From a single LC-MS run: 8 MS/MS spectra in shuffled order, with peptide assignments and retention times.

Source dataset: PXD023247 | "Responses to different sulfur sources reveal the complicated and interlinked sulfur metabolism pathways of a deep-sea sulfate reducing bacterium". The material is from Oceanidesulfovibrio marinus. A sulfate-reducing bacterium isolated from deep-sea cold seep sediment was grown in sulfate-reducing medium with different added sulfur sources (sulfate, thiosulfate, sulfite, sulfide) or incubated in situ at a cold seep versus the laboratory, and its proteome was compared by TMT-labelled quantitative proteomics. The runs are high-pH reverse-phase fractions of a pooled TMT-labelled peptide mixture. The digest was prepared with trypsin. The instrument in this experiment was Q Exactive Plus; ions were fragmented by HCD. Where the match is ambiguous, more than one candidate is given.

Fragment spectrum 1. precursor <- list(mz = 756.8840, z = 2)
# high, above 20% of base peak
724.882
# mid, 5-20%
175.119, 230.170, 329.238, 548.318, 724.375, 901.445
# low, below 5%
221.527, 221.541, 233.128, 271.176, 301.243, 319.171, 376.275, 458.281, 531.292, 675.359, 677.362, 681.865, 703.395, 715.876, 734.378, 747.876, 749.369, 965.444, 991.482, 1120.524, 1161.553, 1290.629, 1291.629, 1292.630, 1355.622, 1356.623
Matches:
1) (+229.16)-VEGSSM(+15.99)EPYIR: 0.99
Peak identities:
m/z 175.12: y(1)
m/z 548.32: y(4)
m/z 677.36: y(5)
m/z 329.24: b(1)
m/z 458.28: b(2)
m/z 965.44: b(7)
m/z 271.18: y(2)-NH3
m/z 531.29: y(4)-NH3
m/z 991.48: y(9)-CH4SO
m/z 1120.52: y(10)-CH4SO
m/z 901.45: b(7)-CH4SO
m/z 1161.55: b(9)-CH4SO
m/z 301.24: a(1)
m/z 724.88: parent-CH4SO^2
m/z 747.88: parent-H2O^2
m/z 230.17: cleaved tag
Elution time: 24.4 minutes

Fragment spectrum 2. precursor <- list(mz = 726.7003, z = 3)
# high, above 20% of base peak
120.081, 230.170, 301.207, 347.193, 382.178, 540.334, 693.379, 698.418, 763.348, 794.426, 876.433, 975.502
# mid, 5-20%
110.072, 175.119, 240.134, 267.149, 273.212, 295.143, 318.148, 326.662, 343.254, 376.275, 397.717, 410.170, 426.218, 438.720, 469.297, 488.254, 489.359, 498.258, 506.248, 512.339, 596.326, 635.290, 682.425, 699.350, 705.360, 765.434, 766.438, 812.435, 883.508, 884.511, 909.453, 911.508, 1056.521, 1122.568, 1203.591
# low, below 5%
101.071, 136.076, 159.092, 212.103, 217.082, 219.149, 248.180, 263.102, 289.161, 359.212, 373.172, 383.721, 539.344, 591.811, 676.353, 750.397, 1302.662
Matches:
1) (+229.16)-EM(+15.99)EQLVFFDTPGLHNR: 0.99
Peak identities:
m/z 175.12: y(1)
m/z 289.16: y(2)
m/z 426.22: y(3)
m/z 596.33: y(5)
m/z 693.38: y(6)
m/z 347.19: y(6)^2
m/z 794.43: y(7)
m/z 397.72: y(7)^2
m/z 909.45: y(8)
m/z 1056.52: y(9)
m/z 1203.59: y(10)
m/z 1302.66: y(11)
m/z 359.21: b(1)
m/z 506.25: b(2)
m/z 635.29: b(3)
m/z 763.35: b(4)
m/z 876.43: b(5)
m/z 975.50: b(6)
m/z 1122.57: b(7)
m/z 676.35: y(6)-NH3
m/z 699.35: b(4)-CH4SO
m/z 812.44: b(5)-CH4SO
m/z 911.51: b(6)-CH4SO
m/z 217.08: internal-DT
m/z 263.10: internal-FD
m/z 267.15: internal-FF-CO
m/z 295.14: internal-FF
m/z 410.17: internal-FFD
m/z 101.07: imm(Q)
m/z 110.07: imm(H)
m/z 120.08: imm(F)
m/z 230.17: cleaved tag
Elution time: 41.3 minutes

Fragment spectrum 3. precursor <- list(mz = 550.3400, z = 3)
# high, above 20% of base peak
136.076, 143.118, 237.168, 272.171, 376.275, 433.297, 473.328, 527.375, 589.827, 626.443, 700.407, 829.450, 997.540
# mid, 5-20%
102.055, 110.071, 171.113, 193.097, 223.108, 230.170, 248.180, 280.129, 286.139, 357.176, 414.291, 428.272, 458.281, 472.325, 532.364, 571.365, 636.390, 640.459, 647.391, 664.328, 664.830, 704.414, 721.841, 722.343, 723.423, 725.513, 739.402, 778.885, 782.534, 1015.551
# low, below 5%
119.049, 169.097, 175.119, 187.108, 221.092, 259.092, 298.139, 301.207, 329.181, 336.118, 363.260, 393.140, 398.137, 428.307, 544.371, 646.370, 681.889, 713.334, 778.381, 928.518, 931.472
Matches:
1) (+229.16)-VVVVVGYGDVGK(+229.16): 0.99
Peak identities:
m/z 376.28: y(1)
m/z 433.30: y(2)
m/z 532.36: y(3)
m/z 647.39: y(4)
m/z 704.41: y(5)
m/z 428.31: b(2)
m/z 527.38: b(3)
m/z 626.44: b(4)
m/z 725.51: b(5)
m/z 782.53: b(6)
m/z 336.12: internal-YGD
m/z 393.14: internal-GYGD
m/z 136.08: imm(Y)
m/z 230.17: cleaved tag
Probable second peptide in the scan: (+229.16)-DILEEVSYPK(+229.16) (3+), giving b(2) 458.28, y(2) 473.33, b(3) 571.37, y(3) 636.39, b(4) 700.41, y(4) 723.42, b(5) 829.45, b(6) 928.52, b(7) 1015.55
Elution time: 44.0 minutes

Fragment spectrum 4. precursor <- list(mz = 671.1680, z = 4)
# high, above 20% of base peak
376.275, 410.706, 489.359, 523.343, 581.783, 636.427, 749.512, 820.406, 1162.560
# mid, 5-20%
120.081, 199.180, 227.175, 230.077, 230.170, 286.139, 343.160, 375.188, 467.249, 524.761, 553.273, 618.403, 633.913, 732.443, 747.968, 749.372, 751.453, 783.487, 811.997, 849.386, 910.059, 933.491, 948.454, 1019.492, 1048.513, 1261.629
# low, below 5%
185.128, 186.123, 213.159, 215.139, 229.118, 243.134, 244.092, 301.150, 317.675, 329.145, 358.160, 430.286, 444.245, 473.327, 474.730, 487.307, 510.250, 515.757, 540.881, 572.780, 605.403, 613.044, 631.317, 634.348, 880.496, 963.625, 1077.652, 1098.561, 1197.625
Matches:
1) (+229.16)-LK(+229.16)PALVEGLDAGLTINEIK(+229.16): 0.99
Peak identities:
m/z 376.28: y(1)
m/z 489.36: y(2)
m/z 618.40: y(3)
m/z 732.44: y(4)
m/z 540.88: b(6)^2
m/z 605.40: b(7)^2
m/z 633.91: b(8)^2
m/z 747.97: b(10)^2
m/z 783.49: b(11)^2
m/z 812.00: b(12)^2
m/z 910.06: b(14)-H2O^2
m/z 244.09: internal-DAG
m/z 286.14: internal-VEG
m/z 230.17: cleaved tag
Probable second peptide in the scan: (+229.16)-SLGM(+15.99)DALDGGVILFK(+229.16) (3+), giving b(2) 430.29, b(3) 487.31, y(2) 523.34, b(4) 634.35, y(3) 636.43, b(5) 749.37, y(4) 749.51, b(6) 820.41, b(7) 933.49, b(8) 1048.51, y(8) 1077.65, b(10) 1162.56, b(11) 1261.63
Elution time: 54.5 minutes

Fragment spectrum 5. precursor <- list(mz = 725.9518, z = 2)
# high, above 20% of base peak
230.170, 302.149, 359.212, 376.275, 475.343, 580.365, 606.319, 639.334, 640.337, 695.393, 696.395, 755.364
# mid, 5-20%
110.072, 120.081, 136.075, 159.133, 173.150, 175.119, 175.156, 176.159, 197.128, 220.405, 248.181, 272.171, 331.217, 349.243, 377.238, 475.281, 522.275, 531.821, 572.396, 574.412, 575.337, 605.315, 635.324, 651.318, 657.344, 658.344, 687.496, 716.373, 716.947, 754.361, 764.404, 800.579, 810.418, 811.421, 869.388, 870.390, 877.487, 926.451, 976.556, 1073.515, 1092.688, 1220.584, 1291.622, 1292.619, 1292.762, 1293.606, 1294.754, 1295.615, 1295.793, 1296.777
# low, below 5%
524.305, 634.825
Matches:
1) (+229.16)-EYELIVVK(+229.16): 0.99
Peak identities:
m/z 376.28: y(1)
m/z 475.34: y(2)
m/z 574.41: y(3)
m/z 687.50: y(4)
m/z 800.58: y(5)
m/z 1092.69: y(7)
m/z 359.21: b(1)
m/z 522.28: b(2)
m/z 651.32: b(3)
m/z 764.40: b(4)
m/z 877.49: b(5)
m/z 976.56: b(6)
m/z 331.22: a(1)
m/z 716.95: parent-H2O^2
m/z 136.08: imm(Y)
m/z 230.17: cleaved tag
Elution time: 44.6 minutes

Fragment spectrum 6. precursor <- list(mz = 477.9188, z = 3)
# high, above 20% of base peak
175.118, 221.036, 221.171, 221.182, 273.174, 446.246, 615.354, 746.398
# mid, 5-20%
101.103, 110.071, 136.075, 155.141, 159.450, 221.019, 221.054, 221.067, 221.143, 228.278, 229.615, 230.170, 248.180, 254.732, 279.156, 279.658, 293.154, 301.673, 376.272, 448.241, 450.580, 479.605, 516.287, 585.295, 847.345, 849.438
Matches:
1) (+229.16)-AM(+15.99)HTMVNNLR: 0.99
Peak identities:
m/z 175.12: y(1)
m/z 516.29: y(4)
m/z 615.35: y(5)
m/z 746.40: y(6)
m/z 448.24: b(2)
m/z 585.30: b(3)
m/z 293.15: b(3)^2
m/z 110.07: imm(H)
m/z 230.17: cleaved tag
Elution time: 13.5 minutes

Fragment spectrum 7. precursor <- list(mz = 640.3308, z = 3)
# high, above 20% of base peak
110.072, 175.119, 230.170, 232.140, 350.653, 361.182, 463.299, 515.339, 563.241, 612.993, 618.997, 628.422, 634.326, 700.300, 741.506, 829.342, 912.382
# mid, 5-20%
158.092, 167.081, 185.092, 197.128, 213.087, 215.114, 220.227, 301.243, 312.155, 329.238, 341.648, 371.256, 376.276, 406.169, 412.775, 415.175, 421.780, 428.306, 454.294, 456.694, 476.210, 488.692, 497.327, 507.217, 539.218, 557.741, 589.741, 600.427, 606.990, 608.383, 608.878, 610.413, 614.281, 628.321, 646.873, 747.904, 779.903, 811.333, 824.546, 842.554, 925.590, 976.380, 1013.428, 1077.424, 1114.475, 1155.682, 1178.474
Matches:
1) (+229.16)-VVSILTTM(+15.99)EHSDEGR: 0.99
Peak identities:
m/z 175.12: y(1)
m/z 232.14: y(2)
m/z 361.18: y(3)
m/z 476.21: y(4)
m/z 563.24: y(5)
m/z 700.30: y(6)
m/z 350.65: y(6)^2
m/z 829.34: y(7)
m/z 415.18: y(7)^2
m/z 976.38: y(8)
m/z 488.69: y(8)^2
m/z 1077.42: y(9)
m/z 539.22: y(9)^2
m/z 1178.47: y(10)
m/z 589.74: y(10)^2
m/z 329.24: b(1)
m/z 428.31: b(2)
m/z 515.34: b(3)
m/z 628.42: b(4)
m/z 741.51: b(5)
m/z 842.55: b(6)
m/z 779.90: b(12)^2
m/z 158.09: y(1)-NH3
m/z 215.11: y(2)-NH3
m/z 341.65: y(6)-H2O^2
m/z 811.33: y(7)-H2O
m/z 406.17: y(7)-H2O^2
m/z 912.38: y(8)-CH4SO
m/z 456.69: y(8)-CH4SO^2
m/z 1013.43: y(9)-CH4SO
m/z 507.22: y(9)-CH4SO^2
m/z 1114.48: y(10)-CH4SO
m/z 557.74: y(10)-CH4SO^2
m/z 497.33: b(3)-H2O
m/z 610.41: b(4)-H2O
m/z 824.55: b(6)-H2O
m/z 925.59: b(7)-H2O
m/z 1155.68: b(9)-CH4SO
m/z 301.24: a(1)
m/z 600.43: a(4)
m/z 619.00: parent-CH4SO^3
m/z 634.33: parent-H2O^3
m/z 110.07: imm(H)
m/z 230.17: cleaved tag
Elution time: 32.3 minutes

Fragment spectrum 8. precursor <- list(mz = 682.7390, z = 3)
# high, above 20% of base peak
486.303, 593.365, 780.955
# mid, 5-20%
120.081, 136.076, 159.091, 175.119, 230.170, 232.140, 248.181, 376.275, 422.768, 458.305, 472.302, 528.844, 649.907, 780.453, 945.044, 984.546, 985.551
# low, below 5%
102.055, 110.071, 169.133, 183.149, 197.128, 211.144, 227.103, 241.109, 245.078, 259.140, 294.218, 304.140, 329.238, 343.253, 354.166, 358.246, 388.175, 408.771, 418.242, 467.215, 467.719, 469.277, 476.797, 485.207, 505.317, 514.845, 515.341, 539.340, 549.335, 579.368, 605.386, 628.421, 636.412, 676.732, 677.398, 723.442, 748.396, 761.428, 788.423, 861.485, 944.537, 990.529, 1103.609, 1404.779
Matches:
1) (+229.16)-K(+229.16)QEVLEIFDPLTR: 0.99
Peak identities:
m/z 175.12: y(1)
m/z 486.30: y(4)
m/z 748.40: y(6)
m/z 861.49: y(7)
m/z 990.53: y(8)
m/z 1103.61: y(9)
m/z 294.22: b(1)^2
m/z 358.25: b(2)^2
m/z 422.77: b(3)^2
m/z 472.30: b(4)^2
m/z 528.84: b(5)^2
m/z 593.37: b(6)^2
m/z 649.91: b(7)^2
m/z 723.44: b(8)^2
m/z 780.96: b(9)^2
m/z 259.14: y(2)-NH3
m/z 469.28: y(4)-NH3
m/z 676.73: parent-H2O^3
m/z 183.15: internal-PL-CO
m/z 211.14: internal-PL
m/z 102.06: imm(E)
m/z 120.08: imm(F)
m/z 230.17: cleaved tag
Elution time: 51.6 minutes